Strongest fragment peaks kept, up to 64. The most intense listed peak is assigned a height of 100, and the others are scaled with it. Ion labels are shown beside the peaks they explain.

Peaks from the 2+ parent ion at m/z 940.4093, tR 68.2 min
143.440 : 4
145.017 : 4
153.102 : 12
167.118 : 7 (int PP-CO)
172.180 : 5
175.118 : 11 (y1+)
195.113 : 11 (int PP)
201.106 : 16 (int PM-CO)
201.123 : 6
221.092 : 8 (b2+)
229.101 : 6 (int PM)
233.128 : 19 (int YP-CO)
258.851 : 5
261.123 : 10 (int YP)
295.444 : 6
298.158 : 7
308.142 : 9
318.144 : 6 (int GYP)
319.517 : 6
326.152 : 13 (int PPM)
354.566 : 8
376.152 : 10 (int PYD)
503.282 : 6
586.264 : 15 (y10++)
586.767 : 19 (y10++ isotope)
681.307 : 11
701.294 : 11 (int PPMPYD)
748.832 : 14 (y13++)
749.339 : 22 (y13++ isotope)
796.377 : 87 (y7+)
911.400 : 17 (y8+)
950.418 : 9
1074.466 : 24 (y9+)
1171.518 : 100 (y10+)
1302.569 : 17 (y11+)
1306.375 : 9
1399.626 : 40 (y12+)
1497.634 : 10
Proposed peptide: YGYPPMPYDGC(cam)LFGSR
Est. probability: 99%
Chemical formula: C86H118N20O24S2
Share of listed intensity explained: 80%
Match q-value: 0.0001
Protein match: Fatty acid synthase subunit beta (MMYC01_208574, A0A175W241)
Residues: 801-816
Protein's organism: Madurella mycetomatis
Order not fixed by the main ion series: Y1-G2, G10-S15

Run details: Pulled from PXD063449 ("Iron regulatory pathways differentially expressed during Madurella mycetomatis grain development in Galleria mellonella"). The sample is from Madurella mycetomatis. The digesting enzyme was trypsin. Instrument used: Q Exactive. Fragmentation used: HCD.